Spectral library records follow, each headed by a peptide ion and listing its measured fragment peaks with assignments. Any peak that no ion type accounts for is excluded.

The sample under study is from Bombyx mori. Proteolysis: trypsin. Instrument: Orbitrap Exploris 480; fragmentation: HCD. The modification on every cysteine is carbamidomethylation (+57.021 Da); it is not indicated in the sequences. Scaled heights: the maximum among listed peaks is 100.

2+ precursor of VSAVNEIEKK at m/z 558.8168
129.102 -> 75 "y1-H2O"
130.086 -> 31 "y1-NH3"
131.081 -> 12 "internal SA-CO"
143.118 -> 29 "internal AV-CO"
147.113 -> 71 "y1"
159.077 -> 16 "internal SA"
159.113 -> 56 "a2"
169.097 -> 67 "b2-H2O"
171.113 -> 21 "internal AV"
187.108 -> 51 "b2"
240.135 -> 81 "b3-H2O"
244.095 -> 20 "internal NE"
258.145 -> 36 "b3"
275.208 -> 40 "y2"
386.244 -> 13 "y3-H2O"
404.253 -> 19 "y3"
414.202 -> 13 "internal AVNE"
430.247 -> 17 "y7++"
465.767 -> 18 "y8++"
509.285 -> 44 "y9++"
517.335 -> 20 "y4"
646.379 -> 21 "y5"
760.421 -> 100 "y6"
859.492 -> 51 "y7"
930.528 -> 70 "y8"
1017.561 -> 81 "y9"
Probability: 0.99